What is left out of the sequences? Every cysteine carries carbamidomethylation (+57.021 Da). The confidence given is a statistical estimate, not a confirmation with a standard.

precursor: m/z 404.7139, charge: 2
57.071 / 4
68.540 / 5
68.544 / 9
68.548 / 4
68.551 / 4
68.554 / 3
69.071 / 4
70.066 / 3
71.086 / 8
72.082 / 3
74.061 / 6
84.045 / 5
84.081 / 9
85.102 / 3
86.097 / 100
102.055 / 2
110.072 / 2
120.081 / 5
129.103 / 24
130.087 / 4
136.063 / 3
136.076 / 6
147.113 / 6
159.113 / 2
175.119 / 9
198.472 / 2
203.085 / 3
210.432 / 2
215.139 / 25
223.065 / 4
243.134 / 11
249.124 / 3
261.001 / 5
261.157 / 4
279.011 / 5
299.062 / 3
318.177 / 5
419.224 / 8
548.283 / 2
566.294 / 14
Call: IEFTGNK
Confidence in the match: very high, 99%
Close rivals: none close
Monoisotopic mass: 807.4127 Da
Intensity explained: 71%
Protein match: Large ribosomal subunit protein uL13 (rplM, Q99S51)
Observed mass: 807.413 Da
Fragment matches: 74.061: imm T | 84.045: imm E-H2O | 84.081: imm K-NH3 | 86.097: imm L/I | 102.055: imm E | 120.081: imm F | 129.103: y1-H2O | 130.087: y1-NH3 | 147.113: y1 | 215.139: a2 | 243.134: b2 | 249.124: internal-FT | 261.157: y2 | 318.177: y3 | 419.224: y4 | 548.283: y5-H2O | 566.294: y5

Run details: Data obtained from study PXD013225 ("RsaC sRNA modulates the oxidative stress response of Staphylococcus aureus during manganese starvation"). organism=Staphylococcus aureus. The study examines how the atypical small RNA RsaC of Staphylococcus aureus controls the oxidative stress response, manganese import and nutritional immunity. Label-free proteomics compared cytoplasmic proteins of tested strains grown for 6 h in BHI or in manganese-depleted (chelex-treated) BHI with or without added MnCl2. Sample conditions: material: cytoplasmic proteins; method: label-free nanoLC-MS/MS. Peptides were produced with trypsin as the protease.